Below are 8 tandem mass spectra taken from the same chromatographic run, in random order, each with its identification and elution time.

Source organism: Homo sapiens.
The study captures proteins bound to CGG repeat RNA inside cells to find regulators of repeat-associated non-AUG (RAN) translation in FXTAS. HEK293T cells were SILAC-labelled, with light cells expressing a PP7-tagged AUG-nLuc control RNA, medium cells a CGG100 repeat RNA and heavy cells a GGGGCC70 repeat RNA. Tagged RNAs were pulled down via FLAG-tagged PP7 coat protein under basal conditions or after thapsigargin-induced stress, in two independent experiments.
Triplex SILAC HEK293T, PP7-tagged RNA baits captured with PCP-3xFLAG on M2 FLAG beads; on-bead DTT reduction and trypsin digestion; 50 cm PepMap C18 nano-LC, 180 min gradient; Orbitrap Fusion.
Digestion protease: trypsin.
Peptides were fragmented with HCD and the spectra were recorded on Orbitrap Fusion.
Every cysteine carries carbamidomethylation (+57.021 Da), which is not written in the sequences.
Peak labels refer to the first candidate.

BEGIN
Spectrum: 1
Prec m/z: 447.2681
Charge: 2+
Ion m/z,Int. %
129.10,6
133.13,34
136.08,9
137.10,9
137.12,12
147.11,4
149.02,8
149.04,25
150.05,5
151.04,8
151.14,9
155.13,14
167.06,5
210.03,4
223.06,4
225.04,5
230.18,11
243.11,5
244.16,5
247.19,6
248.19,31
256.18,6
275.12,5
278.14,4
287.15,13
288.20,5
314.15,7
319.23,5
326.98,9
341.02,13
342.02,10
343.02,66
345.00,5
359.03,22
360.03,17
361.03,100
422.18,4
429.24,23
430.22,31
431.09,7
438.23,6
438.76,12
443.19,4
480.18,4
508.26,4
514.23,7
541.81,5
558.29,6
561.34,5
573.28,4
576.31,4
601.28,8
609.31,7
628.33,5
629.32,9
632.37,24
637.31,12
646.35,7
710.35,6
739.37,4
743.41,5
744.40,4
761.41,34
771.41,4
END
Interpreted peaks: {"151.14": "y(1) +K[Label:2H(4)]", "248.19": "y(2) +P", "319.23": "y(3) +A", "632.37": "y(6) +ANQ", "761.41": "y(7) +E", "646.35": "b(6)", "743.41": "b(7) +P", "133.13": "y(1)-H2O", "230.18": "y(2)-H2O", "244.16": "b(2)-H2O", "429.24": "b(4)-H2O", "430.22": "b(4)-NH3", "558.29": "b(5)-NH3", "628.33": "b(6)-H2O", "629.32": "b(6)-NH3", "438.76": "precursor-NH3 2+", "314.15": "internal-ANQ"}
Peptide call: K[Label:2H(4)]EANQAPK[Label:2H(4)], probability 99%
Eluted at 20.2 min

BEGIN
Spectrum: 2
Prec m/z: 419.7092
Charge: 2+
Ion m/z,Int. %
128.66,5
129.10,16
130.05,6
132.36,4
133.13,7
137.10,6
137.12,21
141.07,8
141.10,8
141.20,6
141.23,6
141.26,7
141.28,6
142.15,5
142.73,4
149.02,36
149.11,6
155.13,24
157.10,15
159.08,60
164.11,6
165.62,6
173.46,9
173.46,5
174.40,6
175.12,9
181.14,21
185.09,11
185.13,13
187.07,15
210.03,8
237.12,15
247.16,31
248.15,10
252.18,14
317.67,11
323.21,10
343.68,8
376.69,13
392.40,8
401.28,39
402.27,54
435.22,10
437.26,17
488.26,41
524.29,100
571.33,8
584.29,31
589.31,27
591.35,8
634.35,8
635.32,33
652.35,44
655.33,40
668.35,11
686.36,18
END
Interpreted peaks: {"181.14": "y(1) +R[Label:13C(6)]", "252.18": "y(2) +A", "323.21": "y(3) +A", "437.26": "y(4) +N", "524.29": "y(5) +S", "652.35": "y(6) +Q", "187.07": "b(2) +DA", "164.11": "y(1)-NH3", "635.32": "y(6)-NH3", "317.67": "y(6)-H2O 2+", "159.08": "a(2)"}
Peptide call: DAQSNAAR[Label:13C(6)], probability 99%
Eluted at 20.5 min

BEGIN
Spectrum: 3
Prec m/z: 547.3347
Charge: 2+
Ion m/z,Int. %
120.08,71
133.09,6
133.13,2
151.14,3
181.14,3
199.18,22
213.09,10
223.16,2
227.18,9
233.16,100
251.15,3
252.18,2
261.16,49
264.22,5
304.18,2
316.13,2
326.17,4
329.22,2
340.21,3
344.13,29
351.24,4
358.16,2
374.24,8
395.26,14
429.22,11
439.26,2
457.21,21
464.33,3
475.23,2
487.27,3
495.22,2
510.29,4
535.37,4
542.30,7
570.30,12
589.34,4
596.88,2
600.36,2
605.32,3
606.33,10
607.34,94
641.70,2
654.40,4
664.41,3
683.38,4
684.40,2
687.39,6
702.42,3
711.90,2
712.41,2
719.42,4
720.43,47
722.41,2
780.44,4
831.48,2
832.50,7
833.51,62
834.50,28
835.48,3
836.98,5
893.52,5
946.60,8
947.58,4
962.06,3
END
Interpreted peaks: {"151.14": "y(1) +K[Label:2H(4)]", "264.22": "y(2) +L", "395.26": "y(3) +M", "510.29": "y(4) +D", "607.34": "y(5) +P", "304.18": "y(5) 2+", "720.43": "y(6) +L", "833.51": "y(7) +I", "946.60": "y(8) +L", "261.16": "b(2) +FL", "374.24": "b(3) +I", "133.13": "y(1)-H2O", "589.34": "y(5)-H2O", "702.42": "y(6)-H2O", "233.16": "a(2)", "199.18": "internal-LI-CO", "213.09": "internal-PD", "227.18": "internal-LI", "326.17": "internal-LPD", "344.13": "internal-PDM", "457.21": "internal-LPDM", "120.08": "F immonium"}
Peptide call: FLILPDMLK[Label:2H(4)], probability 99%
Eluted at 135.6 min

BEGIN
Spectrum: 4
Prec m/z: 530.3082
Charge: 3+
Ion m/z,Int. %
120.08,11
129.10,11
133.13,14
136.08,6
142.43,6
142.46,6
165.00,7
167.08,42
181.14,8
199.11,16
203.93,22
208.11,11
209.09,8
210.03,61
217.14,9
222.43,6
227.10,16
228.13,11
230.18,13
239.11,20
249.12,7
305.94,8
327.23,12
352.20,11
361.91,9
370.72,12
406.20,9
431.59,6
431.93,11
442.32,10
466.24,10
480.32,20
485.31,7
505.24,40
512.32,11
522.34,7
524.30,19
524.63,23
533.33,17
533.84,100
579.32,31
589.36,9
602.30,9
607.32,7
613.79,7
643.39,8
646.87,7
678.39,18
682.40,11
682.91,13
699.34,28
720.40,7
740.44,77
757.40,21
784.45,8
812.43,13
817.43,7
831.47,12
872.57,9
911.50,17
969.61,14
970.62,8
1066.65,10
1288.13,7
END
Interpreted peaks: {"181.14": "y(1) +R[Label:13C(6)]", "480.32": "y(4) +SLV", "643.39": "y(5) +Y", "740.44": "y(6) +P", "370.72": "y(6) 2+", "872.57": "y(7) +K[Label:2H(4)]", "969.61": "y(8) +P", "485.31": "y(8) 2+", "1066.65": "y(9) +P", "533.84": "y(9) 2+", "646.87": "y(11) 2+ +PE", "431.59": "y(11) 3+", "682.40": "y(12) 2+ +A", "589.36": "y(10)-H2O 2+", "208.11": "b(2)-H2O", "209.09": "b(2)-NH3", "505.24": "b(5)-H2O", "602.30": "b(6)-H2O", "699.34": "b(7)-H2O", "831.47": "b(8)-H2O", "524.30": "precursor-H2O 3+", "524.63": "precursor-NH3 3+", "199.11": "internal-PE-CO", "227.10": "internal-PE", "230.18": "internal-PK[Label:2H(4)]", "327.23": "internal-PPK[Label:2H(4)]", "136.08": "Y immonium", "682.91": "y(12) 2+ M+1"}
Peptide call: QPAPEPPK[Label:2H(4)]PYSLVR[Label:13C(6)], probability 99%
Eluted at 73.9 min

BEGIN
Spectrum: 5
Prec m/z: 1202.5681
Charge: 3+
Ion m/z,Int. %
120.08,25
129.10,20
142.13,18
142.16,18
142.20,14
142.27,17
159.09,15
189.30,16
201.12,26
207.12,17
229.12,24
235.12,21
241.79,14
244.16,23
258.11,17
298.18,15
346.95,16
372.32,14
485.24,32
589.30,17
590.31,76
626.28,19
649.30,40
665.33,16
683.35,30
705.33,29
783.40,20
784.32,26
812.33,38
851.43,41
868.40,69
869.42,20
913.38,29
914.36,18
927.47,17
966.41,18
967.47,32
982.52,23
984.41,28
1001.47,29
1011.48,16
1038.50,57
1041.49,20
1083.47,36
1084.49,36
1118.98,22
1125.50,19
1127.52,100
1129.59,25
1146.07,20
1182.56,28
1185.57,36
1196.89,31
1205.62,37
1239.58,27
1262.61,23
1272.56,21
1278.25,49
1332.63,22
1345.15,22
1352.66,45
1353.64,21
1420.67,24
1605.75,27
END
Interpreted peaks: {"590.31": "y(6)", "705.33": "y(7) +D", "868.40": "y(8) +Y", "967.47": "y(9) +V", "1038.50": "y(10) +A", "1185.57": "y(11) +F", "1332.63": "y(12) +F", "1605.75": "y(14) +WS", "1127.52": "y(20) 2+", "229.12": "b(2) +VE", "812.33": "b(7)", "913.38": "b(8) +T", "984.41": "b(9) +A", "1083.47": "b(10) +V", "1182.56": "b(11) +V", "1239.58": "b(12) +G", "1352.66": "b(13) +I", "1001.47": "y(18)-H2O 2+", "966.41": "b(9)-H2O", "201.12": "a(2)", "1196.89": "precursor-NH3 3+", "207.12": "internal-PH-CO", "235.12": "internal-PH", "649.30": "internal-PHGLED", "120.08": "F immonium", "159.09": "W immonium"}
Peptide call: VEMEDAHTAVVGIPHGLEDWSFFAVYDGHAGSR[Label:13C(6)], probability 99%
Eluted at 133.5 min

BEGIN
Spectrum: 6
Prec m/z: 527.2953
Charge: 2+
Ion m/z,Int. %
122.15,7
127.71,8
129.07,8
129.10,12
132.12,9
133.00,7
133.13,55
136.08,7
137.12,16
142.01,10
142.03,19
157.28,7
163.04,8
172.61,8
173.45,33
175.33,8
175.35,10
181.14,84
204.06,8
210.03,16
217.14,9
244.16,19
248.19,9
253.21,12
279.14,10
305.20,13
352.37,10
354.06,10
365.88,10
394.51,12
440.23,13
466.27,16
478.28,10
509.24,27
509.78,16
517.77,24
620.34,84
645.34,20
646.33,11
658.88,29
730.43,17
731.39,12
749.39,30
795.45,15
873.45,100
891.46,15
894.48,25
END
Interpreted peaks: {"181.14": "y(1) +R[Label:13C(6)]", "620.34": "y(5)", "749.39": "y(6) +E", "305.20": "b(3) +AAR[Label:13C(6)]", "645.34": "b(6) +EPN", "873.45": "b(8) +ID", "279.14": "y(2)-NH3", "894.48": "y(7)-NH3"}
Peptide call: AAR[Label:13C(6)]EPNIDR[Label:13C(6)], probability 98%
Eluted at 33.4 min

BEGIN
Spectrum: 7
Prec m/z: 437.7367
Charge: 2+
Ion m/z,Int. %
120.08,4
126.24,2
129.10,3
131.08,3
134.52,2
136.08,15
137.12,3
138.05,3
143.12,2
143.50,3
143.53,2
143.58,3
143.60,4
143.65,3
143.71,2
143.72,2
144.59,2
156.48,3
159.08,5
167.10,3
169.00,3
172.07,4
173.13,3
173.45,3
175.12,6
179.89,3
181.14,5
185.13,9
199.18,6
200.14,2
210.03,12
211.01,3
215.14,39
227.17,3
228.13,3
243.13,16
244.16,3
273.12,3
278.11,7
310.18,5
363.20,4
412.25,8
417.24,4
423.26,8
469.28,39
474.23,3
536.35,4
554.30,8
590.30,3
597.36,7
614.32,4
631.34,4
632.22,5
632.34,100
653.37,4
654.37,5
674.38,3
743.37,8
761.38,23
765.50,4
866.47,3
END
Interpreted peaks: {"185.13": "y(1) +R[Label:13C(6)15N(4)]", "412.25": "y(4) +GLG", "469.28": "y(5) +G", "632.34": "y(6) +Y", "761.38": "y(7) +E", "243.13": "b(2) +LE", "743.37": "y(7)-H2O", "215.14": "a(2)", "228.13": "internal-GGL", "278.11": "internal-YGG", "136.08": "Y immonium"}
Peptide call: LEYGGLGR[Label:13C(6)15N(4)], probability 99%
Eluted at 65.4 min

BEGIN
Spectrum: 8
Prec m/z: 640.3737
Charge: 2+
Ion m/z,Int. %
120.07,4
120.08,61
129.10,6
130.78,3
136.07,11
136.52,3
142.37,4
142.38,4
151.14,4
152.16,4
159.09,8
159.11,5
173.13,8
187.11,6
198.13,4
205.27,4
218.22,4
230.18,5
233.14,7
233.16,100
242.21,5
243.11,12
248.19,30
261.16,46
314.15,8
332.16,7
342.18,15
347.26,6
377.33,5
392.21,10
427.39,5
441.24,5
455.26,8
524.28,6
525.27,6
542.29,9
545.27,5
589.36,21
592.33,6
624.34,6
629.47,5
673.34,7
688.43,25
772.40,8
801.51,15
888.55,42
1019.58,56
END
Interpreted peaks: {"151.14": "y(1) +K[Label:2H(4)]", "248.19": "y(2) +P", "347.26": "y(3) +V", "589.36": "y(5) +NQ", "688.43": "y(6) +V", "801.51": "y(7) +L", "888.55": "y(8) +S", "1019.58": "y(9) +M", "261.16": "b(2) +FL", "230.18": "y(2)-H2O", "233.16": "a(2)", "243.11": "internal-NQ", "314.15": "internal-LMS-H2O", "332.16": "internal-LMS", "342.18": "internal-VNQ", "441.24": "internal-VNQV", "455.26": "internal-LVNQ", "120.08": "F immonium"}
Peptide call: FLMSLVNQVPK[Label:2H(4)], probability 99%
Eluted at 119.0 min